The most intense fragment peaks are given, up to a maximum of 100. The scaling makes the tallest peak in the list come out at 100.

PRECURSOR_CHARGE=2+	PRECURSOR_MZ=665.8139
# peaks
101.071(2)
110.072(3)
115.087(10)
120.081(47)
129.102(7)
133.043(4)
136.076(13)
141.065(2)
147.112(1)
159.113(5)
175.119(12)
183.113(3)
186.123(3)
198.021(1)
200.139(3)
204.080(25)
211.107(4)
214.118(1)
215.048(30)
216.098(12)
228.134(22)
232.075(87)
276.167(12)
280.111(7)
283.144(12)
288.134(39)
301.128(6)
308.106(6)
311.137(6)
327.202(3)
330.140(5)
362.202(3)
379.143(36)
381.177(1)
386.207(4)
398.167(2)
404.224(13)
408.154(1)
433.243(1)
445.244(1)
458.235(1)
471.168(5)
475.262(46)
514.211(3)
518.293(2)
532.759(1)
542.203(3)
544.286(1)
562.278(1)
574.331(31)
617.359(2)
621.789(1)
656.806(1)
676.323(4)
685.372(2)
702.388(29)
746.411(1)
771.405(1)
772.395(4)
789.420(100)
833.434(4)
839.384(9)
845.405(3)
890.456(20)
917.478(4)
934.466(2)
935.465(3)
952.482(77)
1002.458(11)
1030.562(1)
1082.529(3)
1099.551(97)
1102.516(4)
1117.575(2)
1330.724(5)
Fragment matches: 175.119 is y1 +R, 276.167 is y2 +T, 404.224 is y3 +Q, 475.262 is y4 +A, 574.331 is y5 +V, 702.388 is y6 +Q, 789.420 is y7 +S, 952.482 is y8 +Y, 1099.551 is y9 +F, 232.075 is b2 +AC(+57.02), 379.143 is b3 +F, 542.203 is b4 +Y, 458.235 is y4-NH3, 771.405 is y7-H2O, 772.395 is y7-NH3, 934.466 is y8-H2O, 935.465 is y8-NH3, 1082.529 is y9-NH3, 204.080 is a2, 514.211 is a4, 656.806 is precursor-H2O²⁺, 200.139 is int QV-CO, 216.098 is int SQ, 228.134 is int QV, 280.111 is int C(+57.02)F-CO, 283.144 is int FY-CO, 308.106 is int C(+57.02)F, 311.137 is int FY, 398.167 is int FYS, 471.168 is int C(+57.02)FY, 101.071 is Imm-Q, 120.081 is Imm-F, 133.043 is Imm-C(cam), 136.076 is Imm-Y
Top candidate: AC(+57.02)FYSQVAQTR
How sure: near certain, 99%
Lower-ranked matches: none
Modified residues: carbamidomethylation on C2
Molecular formula: C57H87N17O18S
Share of listed intensity explained: 77%
Organism: Nematostella vectensis
Order not fixed by the main ion series: A1-C2

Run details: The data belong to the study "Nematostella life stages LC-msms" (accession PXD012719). The sample was obtained from Nematostella vectensis. Digest: trypsin. Analysis was carried out on Q Exactive. These are deconvoluted peaks, so an ion of higher charge, the precursor included, can appear at its 1+ m/z.